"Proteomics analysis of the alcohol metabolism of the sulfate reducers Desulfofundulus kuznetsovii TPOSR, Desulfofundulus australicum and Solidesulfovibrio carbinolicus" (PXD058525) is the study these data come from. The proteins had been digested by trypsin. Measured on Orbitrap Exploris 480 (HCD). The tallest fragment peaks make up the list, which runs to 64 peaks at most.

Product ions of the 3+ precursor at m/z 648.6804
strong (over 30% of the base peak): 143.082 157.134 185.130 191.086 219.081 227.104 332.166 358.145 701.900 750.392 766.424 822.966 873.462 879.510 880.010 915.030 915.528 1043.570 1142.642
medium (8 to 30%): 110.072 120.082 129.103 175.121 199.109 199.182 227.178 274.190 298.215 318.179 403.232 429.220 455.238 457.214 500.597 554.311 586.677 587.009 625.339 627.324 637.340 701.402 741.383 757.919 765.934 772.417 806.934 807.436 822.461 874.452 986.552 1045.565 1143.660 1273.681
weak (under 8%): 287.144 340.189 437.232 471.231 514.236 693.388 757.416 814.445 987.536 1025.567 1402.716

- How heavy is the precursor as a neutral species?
  Multiplying (m/z − 1.00728) by 3 gives a neutral mass of 1943.019 Da.

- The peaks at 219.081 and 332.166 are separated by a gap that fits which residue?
  The gap amounts to 113.085; the matching residue is leucine or isoleucine (L/I) at residue mass 113.084.

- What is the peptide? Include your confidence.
  SMILPEMVGLTFAVHNGK, probability 99%

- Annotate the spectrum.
  318.179 -> y(3), 455.238 -> y(4), 554.311 -> y(5), 625.339 -> y(6), 772.417 -> y(7), 873.462 -> y(8), 437.232 -> y(8)^2, 986.552 -> y(9), 1043.570 -> y(10), 1142.642 -> y(11), 1273.681 -> y(12), 637.340 -> y(12)^2, 1402.716 -> y(13), 750.392 -> y(14)^2, 806.934 -> y(15)^2, 219.081 -> b(2), 332.166 -> b(3), 129.103 -> y(1)-H2O, 1025.567 -> y(10)-H2O, 741.383 -> y(14)-H2O^2, 191.086 -> a(2), 340.189 -> int(LPE), 358.145 -> int(PEM), 457.214 -> int(PEMV), 471.231 -> int(LPEM), 514.236 -> int(PEMVG), 627.324 -> int(PEMVGL), 110.072 -> imm H, 120.082 -> imm F, 807.436 -> y(15)^2 isotope